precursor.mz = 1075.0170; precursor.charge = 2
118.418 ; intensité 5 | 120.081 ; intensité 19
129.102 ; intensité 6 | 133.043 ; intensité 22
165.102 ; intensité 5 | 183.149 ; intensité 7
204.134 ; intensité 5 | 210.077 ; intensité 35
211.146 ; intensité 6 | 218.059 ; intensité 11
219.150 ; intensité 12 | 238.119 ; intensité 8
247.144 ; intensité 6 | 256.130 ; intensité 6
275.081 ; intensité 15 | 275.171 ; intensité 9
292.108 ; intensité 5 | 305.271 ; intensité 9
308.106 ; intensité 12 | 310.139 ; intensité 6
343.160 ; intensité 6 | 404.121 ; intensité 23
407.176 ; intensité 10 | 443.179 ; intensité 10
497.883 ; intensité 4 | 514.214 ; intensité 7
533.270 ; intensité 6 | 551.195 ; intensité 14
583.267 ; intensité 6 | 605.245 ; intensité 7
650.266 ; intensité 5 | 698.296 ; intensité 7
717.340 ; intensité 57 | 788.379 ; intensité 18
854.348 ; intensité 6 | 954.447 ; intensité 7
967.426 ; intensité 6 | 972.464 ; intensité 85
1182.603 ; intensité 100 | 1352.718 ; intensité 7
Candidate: VFC[+57.0215]GGEFGIPLPSAPTEDAGK
Reliability: 0.99
Not ruled out: n/a
Modifications: carbamidomethylation on C3 | Formula: C96H145N23O31S | Monoisotopic mass: 2148.0198 Da | Intensity explained: 81% | Bonds covered: 11 of 20 | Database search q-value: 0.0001 | Species: Cupriavidus necator | Residues whose order the peaks leave open: V1-F2, G4-E6, P10-L11, P12-S13, P15-D18, G20-K21
Annotated peaks: imm. F 120.081, y1-18 129.102, imm. C(cam) 133.043, internal IP-28 183.149, y2 204.134, internal IP 211.146, internal C[+57.0215]G 218.059, a2 219.150, internal PSA-18 238.119, b2 247.144, internal PSA 256.130, internal C[+57.0215]GG 275.081, y3 275.171, internal FC[+57.0215] 308.106, internal C[+57.0215]GGE 404.121, b3 407.176, internal PTED 443.179, internal PTEDA 514.214, b6 650.266, y7 717.340, y8 788.379, b8 854.348, y10-18 954.447, b9 967.426, y10 972.464, y12 1182.603, y14 1352.718

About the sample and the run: Sample from Cupriavidus necator H16. Promoter pull-down assays with crude protein extracts of a Ralstonia eutropha (Cupriavidus necator) H16-derived PHA copolymer-producing strain were used to find putative transcriptional regulators of the phasin gene phaP1 and the depolymerase genes phaZ3 and phaZ5. Extracts came from the growth phase (24 h, basal PHA) and the PHA-accumulation phase (72 h) on canola oil. Conditions of this sample: strain: Re2058/pCB113 (derived from H16); material: promoter pull-down eluate from crude protein extract; medium: mineral salts medium with canola oil and urea; treatment: promoter DNA pull-down. The digest was prepared with trypsin. Mass spectrometer used: Q Exactive HF. The peak lists were processed by MaxQuant, which moves fragments of known charge to their 1+ m/z.